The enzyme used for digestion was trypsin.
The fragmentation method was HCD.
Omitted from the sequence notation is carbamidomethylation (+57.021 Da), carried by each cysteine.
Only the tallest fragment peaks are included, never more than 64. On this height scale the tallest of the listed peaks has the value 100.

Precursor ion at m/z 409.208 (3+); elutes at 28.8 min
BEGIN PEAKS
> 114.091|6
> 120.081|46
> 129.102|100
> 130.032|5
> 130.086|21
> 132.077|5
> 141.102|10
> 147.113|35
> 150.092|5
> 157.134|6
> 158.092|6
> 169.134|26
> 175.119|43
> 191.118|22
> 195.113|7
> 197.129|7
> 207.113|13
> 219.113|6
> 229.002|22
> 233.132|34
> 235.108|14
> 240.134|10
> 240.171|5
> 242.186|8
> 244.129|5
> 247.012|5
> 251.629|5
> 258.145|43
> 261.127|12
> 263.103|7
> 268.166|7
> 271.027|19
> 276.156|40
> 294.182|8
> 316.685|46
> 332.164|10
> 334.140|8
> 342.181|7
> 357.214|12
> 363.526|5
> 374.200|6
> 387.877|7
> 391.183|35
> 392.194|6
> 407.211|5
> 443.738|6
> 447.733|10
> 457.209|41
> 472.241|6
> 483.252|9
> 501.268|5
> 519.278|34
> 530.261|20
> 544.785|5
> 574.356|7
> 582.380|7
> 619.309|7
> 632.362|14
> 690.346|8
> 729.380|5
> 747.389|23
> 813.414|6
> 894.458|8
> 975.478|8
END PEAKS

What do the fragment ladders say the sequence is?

Neutral precursor mass: 1224.602 Da, from m/z 409.208 at charge 3+.

y ions: C-terminus first, starting mass water plus a proton (19.018):
y1 147.113: +128.095 = K
y2 276.156: +129.043 = E
y3 391.183: +115.027 = D
y4 519.278: +128.095 = K
y5 632.362: +113.084 = L/I
y6 747.389: +115.027 = D
y7 894.458: +147.069 = F
Difference between MH+ and the last y ion: 331.15 = a stretch that the mass alone does not identify

From the N-terminus, the b series, with one proton (1.007) as its origin:
b2 261.127: +260.120 = maybe L/I + M(+15.99), or P + Y; order not shown
b3 332.164: +71.037 = A

Sequence with mass gaps: [260.120]AFDLKDEK. Mass does not tell L from I, so L stands for either.

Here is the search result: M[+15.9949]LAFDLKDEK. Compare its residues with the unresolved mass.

260.120: M[+15.9949]L, 260.119 by calculation
Its calculated mass is 1224.606 Da, and the precursor gives 1224.602.

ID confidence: 99%
Peak assignments: y1 at 147.113, y2 at 276.156, y3 at 391.183, y4 at 519.278, y5 at 632.362, y5^2 at 316.685, y6 at 747.389, y6^2 at 374.200, y7 at 894.458, y7^2 at 447.733, y8^2 at 483.252, b2 at 261.127, b3 at 332.164, y1-18 at 129.102, y1-17 at 130.086, y2-18 at 258.145, y4-18 at 501.268, y4-17^2 at 251.629, y6-18 at 729.380, b2-64 at 197.129, b3-64 at 268.166, b5-64 at 530.261, a2 at 233.132, p-64^3 at 387.877, internal-AF-28 at 191.118, internal-AF at 219.113, internal-FD-28 at 235.108, internal-LK at 242.186, internal-KD at 244.129, internal-FD at 263.103, internal-AFD at 334.140, internal-DLK at 357.214, internal-DLKD at 472.241, Imm-F at 120.081